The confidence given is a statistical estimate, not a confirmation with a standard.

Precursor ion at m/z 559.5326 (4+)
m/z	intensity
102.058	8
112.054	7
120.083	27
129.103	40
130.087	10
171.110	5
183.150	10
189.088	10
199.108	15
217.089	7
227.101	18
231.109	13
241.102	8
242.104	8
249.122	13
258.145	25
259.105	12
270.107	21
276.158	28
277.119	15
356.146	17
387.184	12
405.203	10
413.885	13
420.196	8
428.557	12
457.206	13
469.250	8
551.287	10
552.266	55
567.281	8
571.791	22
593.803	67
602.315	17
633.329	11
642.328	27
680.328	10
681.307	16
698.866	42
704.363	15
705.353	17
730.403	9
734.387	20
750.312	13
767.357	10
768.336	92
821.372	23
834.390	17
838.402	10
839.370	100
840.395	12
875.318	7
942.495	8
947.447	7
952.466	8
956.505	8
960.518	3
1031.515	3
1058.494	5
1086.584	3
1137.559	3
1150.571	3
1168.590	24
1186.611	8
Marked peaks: 120.083 -> imm F, 129.103 -> b2++, 130.087 -> y1-NH3, 199.108 -> internal TP, 227.101 -> internal PE, 249.122 -> internal EF-CO, 258.145 -> y2-H2O, 259.105 -> internal EF-H2O, 276.158 -> y2, 277.119 -> internal EF, 356.146 -> internal PEE, 387.184 -> y3-H2O, 405.203 -> y3, 420.196 -> y7++, 428.557 -> b11+++, 552.266 -> y4, 567.281 -> y10-NH3++, 593.803 -> b10++, 602.315 -> b5, 633.329 -> b11-H2O++, 642.328 -> b11++, 681.307 -> y5, 698.866 -> b12++, 730.403 -> b6, 734.387 -> b13++, 768.336 -> y6, 821.372 -> y7-H2O, 839.370 -> y7, 952.466 -> y8, 956.505 -> b8, 1031.515 -> y9-H2O, 1150.571 -> y10, 1168.590 -> b10-H2O, 1186.611 -> b10
Rank 1: KKDETKPEETPIASEFEQ(deam)K - 0.99
Modified residues: deamidation on Q18 | Monoisotopic mass: 2234.0954 Da | Backbone bonds with an ion: 13 of 18 | Neutral mass: 2234.101 Da | Order taken from the database: D3-T5, P7-E8, Q18-K19

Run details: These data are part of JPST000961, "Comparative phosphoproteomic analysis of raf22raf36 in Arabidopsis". Species of origin: Arabidopsis thaliana. The enzyme used for digestion was trypsin. Data were collected on TripleTOF 5600.